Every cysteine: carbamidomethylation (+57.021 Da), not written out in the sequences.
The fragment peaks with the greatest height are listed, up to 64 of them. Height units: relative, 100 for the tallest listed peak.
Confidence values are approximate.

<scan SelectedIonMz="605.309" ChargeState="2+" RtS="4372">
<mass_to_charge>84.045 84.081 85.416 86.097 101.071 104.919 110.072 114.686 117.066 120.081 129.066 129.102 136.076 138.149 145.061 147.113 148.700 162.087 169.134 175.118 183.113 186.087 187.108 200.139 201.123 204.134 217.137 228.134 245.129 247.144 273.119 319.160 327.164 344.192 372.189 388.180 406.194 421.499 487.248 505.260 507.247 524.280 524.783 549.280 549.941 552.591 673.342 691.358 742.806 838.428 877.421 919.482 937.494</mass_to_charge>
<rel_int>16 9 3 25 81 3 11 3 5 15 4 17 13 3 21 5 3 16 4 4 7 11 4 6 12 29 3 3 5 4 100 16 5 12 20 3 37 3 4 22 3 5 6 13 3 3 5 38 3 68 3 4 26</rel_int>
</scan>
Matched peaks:
m/z 147.113: y1 +K
m/z 204.134: y2 +G
m/z 319.160: y3 +N(deam)
m/z 406.194: y4 +S
m/z 505.260: y5 +V
m/z 691.358: y7 +SV
m/z 838.428: y8 +F
m/z 937.494: y9 +V
m/z 145.061: b2 +SG
m/z 273.119: b3 +Q
m/z 372.189: b4 +V
m/z 129.102: y1-H2O
m/z 187.108: y2-NH3
m/z 388.180: y4-H2O
m/z 487.248: y5-H2O
m/z 673.342: y7-H2O
m/z 919.482: y9-H2O
m/z 524.280: y10-H2O 2+
m/z 117.066: a2
m/z 344.192: a4
m/z 186.087: int GQ
m/z 200.139: int QV-CO
m/z 228.134: int QV
m/z 247.144: int VF
m/z 84.045: immonium Q-NH3
m/z 84.081: immonium K-NH3
m/z 101.071: immonium Q
m/z 120.081: immonium F
m/z 524.783: y10-H2O 2+ iso1
ID: SGQVFSVVSN(deam)GK
Reliability: near certain, 99%
Explained intensity: 79% | Species: Homo sapiens | Measured neutral mass: 1208.603 Da | Order not shown by the fragments: S1-G2, S6-V7

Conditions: Taxon: Homo sapiens. Experimental condition: strain: OVCAR433; material: exosomes from cell culture; health: epithelial ovarian cancer; method: Q Exactive LC-MS/MS. Precursor fragmentation: HCD.